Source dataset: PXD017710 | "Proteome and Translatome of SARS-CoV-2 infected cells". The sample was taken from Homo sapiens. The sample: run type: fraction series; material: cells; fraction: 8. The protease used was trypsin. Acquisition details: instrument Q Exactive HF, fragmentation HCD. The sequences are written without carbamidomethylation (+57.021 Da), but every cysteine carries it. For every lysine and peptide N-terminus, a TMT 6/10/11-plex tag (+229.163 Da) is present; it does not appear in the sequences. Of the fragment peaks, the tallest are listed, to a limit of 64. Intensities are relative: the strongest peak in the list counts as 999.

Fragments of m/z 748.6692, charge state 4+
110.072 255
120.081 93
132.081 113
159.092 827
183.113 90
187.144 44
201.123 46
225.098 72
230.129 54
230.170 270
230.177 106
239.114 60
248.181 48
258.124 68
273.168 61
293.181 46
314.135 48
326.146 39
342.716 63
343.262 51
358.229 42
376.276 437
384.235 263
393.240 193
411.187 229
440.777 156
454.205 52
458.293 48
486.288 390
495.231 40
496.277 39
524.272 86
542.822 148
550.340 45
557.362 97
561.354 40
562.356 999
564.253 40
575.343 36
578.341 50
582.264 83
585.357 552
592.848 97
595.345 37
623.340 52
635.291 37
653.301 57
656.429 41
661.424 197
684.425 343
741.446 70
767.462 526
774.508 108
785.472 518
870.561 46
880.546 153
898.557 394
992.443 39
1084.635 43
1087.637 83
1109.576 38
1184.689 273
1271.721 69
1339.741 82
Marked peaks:
562.356: y(2)
159.092: immonium W
585.357: b(4)
767.462: b(6)-H2O
785.472: b(6)
376.276: y(1)
898.557: b(7)
486.288: b(3)
684.425: b(5)
1184.689: y(8)
230.170: tag ion
110.072: immonium H
411.187: int(PPTD)
661.424: y(3)
880.546: b(7)-H2O
774.508: y(4)
557.362: a(4)
592.848: y(8)++
183.113: int(VT-H2O)
524.272: int(PPTDL)
1087.637: y(7)
225.098: int(HS)
1271.721: y(9)
258.124: int(WA)
273.168: y(2)-NH3++
239.114: int(TH)
230.129: int(WA-CO)
623.340: int(PPTDLV)
458.293: a(3)
314.135: int(PTD)
870.561: a(7)
201.123: int(VT)
1084.635: b(8)
358.229: b(2)
656.429: a(5)
326.146: int(THS)
1109.576: b(21)++
Top candidate: AGQVVTIWAAGAGATHSPPTDLVWK (confident)
Modifications: only the fixed ones | Formula: C132[13C]8H217N33[15N]2O37 | Mass error: +3.1 ppm | Matched intensity: 79% | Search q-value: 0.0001 | Precursor neutral mass: 2990.648 Da | Order not fixed by the main ion series: A1-G2, A9-H16, P19-D21